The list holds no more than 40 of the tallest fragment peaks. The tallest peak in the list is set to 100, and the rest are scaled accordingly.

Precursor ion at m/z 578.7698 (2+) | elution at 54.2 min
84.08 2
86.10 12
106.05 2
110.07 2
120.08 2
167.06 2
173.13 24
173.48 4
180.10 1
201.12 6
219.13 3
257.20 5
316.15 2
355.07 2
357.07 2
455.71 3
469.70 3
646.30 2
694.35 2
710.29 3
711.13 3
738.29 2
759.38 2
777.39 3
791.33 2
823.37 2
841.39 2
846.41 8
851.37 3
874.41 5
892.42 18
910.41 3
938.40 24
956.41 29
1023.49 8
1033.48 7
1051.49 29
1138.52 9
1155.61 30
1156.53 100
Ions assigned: 106.05 is y1, 219.13 is y2, 694.35 is y6, 841.39 is y7, 956.41 is y8, 201.12 is b2, 316.15 is b3, 791.33 is b7, 938.40 is b8, 469.70 is b8(2+), 1051.49 is b9, 777.39 is y7-CH4SO, 823.37 is y7-H2O, 892.42 is y8-CH4SO, 874.41 is b8-CH4SO, 1033.48 is b9-H2O, 173.13 is a2, 910.41 is a8, 1023.49 is a9, 1156.53 is precursor, 86.10 is L/I immonium, 120.08 is F immonium
Best match: SIDM(ox)DRGFLS
Estimated confidence: 99%
Modifications: oxidation on M4
Explained intensity: 77%
Cleavages seen: 6 of 9
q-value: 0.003
Taxon: Homo sapiens
Precursor neutral mass: 1155.525 Da

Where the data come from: Taxon: Homo sapiens. The sample: run type: fraction series; strain: SK-N-MC expressing HLA-A*02:01; material: cells; health: Ewing sarcoma; treatment: untreated; extract: HLA class I peptides (bb7.2 immunoprecipitation); fraction: 2. The peptides were measured without protease digestion. The experiment used Orbitrap Fusion as its mass spectrometer.